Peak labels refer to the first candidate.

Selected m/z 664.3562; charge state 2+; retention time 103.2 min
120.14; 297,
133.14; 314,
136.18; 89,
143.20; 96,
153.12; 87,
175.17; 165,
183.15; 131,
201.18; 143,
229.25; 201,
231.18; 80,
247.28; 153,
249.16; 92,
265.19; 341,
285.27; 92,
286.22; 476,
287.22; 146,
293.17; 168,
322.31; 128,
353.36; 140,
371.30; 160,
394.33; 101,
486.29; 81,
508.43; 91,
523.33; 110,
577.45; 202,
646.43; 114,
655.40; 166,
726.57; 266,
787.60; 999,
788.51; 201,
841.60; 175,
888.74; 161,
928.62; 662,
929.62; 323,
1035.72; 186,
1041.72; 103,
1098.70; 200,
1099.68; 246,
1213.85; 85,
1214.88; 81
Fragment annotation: {"120.14": "imm(F)", "136.18": "imm(Y)", "175.17": "y1", "229.25": "y2-NH3", "265.19": "a2", "293.17": "b2", "394.33": "y7²⁺", "523.33": "b4-H2O", "577.45": "y5", "655.40": "precursor-H2O²⁺", "787.60": "y7", "788.51": "y7+i", "888.74": "y8", "1035.72": "y9"}
Interpretation: EYFTPIFALAR (0.99)
Modifications: none | Molecular formula: C65H94N14O16 | Calculated mass: 1326.6972 Da | Error: +0.5 ppm | Explained intensity: 42% | Protein match: Citrate synthase (gltA, Q9RWB2) | Position in protein: 328-338

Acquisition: The proteins underwent trypsin digestion. Ions fragmented via HCD. Fragment tolerance: 0.5 m/z.